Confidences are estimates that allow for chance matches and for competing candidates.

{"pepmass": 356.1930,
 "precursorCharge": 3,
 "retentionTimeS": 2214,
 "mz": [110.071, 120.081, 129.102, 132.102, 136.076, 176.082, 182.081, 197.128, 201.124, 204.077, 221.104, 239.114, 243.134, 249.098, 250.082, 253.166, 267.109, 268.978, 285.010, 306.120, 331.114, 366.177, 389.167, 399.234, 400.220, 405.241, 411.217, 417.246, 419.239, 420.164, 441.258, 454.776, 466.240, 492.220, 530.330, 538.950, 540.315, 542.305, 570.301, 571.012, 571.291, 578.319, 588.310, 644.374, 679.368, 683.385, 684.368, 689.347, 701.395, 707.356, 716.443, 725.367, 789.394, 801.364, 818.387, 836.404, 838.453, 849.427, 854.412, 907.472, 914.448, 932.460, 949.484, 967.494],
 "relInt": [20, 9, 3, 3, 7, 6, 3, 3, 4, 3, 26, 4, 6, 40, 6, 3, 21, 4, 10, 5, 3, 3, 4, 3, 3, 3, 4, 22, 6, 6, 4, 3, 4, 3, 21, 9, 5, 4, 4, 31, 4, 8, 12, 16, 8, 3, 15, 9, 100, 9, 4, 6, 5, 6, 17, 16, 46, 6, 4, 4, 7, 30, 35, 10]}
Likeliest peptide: VEHGNLREL [0.99]
Elemental formula: C45H75N15O15 | Monoisotopic mass: 1065.5567 Da | Intensity explained: 55% | Bonds covered: 7 of 8 | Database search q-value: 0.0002
Peak identities:
110.071	imm H
132.102	y(1)
201.124	a(2)
239.114	int. EH-CO
243.134	y(2)-H2O
249.098	int. EH-H2O
267.109	int. EH
366.177	b(3)
399.234	y(3)-H2O
400.220	y(3)-NH3
411.217	y(7)-NH3++
417.246	y(3)
441.258	int. GNLR
530.330	y(4)
644.374	y(5)
683.385	y(6)-H2O
684.368	y(6)-NH3
701.395	y(6)
789.394	b(7)-NH3
838.453	y(7)
949.484	y(8)-H2O
967.494	y(8)

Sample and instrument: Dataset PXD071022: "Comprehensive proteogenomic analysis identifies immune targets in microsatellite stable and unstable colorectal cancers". Species: Homo sapiens. Sample conditions: material: primary tumor tissue (large intestine); clinical group: colorectal adenocarcinoma; extract: HLA class I peptides (W6/32 immunoprecipitation). Protease treatment was omitted before the peptides were measured. The peptides were measured on Orbitrap Ascend.